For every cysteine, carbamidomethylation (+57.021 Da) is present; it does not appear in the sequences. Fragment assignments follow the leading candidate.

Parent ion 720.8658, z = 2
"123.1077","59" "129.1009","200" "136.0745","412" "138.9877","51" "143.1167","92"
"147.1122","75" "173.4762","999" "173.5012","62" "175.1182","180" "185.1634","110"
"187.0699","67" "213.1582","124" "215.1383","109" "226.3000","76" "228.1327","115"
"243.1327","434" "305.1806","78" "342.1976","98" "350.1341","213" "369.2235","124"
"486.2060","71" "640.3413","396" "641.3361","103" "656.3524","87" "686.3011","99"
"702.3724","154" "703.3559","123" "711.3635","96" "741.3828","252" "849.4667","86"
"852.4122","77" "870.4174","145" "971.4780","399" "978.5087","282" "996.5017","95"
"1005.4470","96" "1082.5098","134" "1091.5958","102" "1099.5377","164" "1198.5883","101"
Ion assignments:
ion	m/z
y1	175.1182
a2	215.1383
b2	243.1327
b3	342.1976
y3	369.2235
y6	640.3413
y7	741.3828
y8-H2O	852.4122
y8	870.4174
y9	971.4780
y10-NH3	1082.5098
y10	1099.5377
y11	1198.5883
Rank 1: LEVQTETPSSPPR, fairly high, 90%
Molecular formula: C61H101N17O23
Calculated monoisotopic mass: 1439.7256 Da
Error: -5.9 ppm
Bond coverage: 8 of 12
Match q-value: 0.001
Precursor neutral mass: 1439.717 Da
Order taken from the database: L1-E2, P8-S10

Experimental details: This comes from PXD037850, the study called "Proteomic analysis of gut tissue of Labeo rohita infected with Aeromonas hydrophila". The material is from Labeo rohita. Conditions of this sample: material: intestine tissue; treatment: vehicle (PBS injection); time: 48 hours post infection. Proteins were digested with trypsin. Instrument: Orbitrap Fusion, HCD.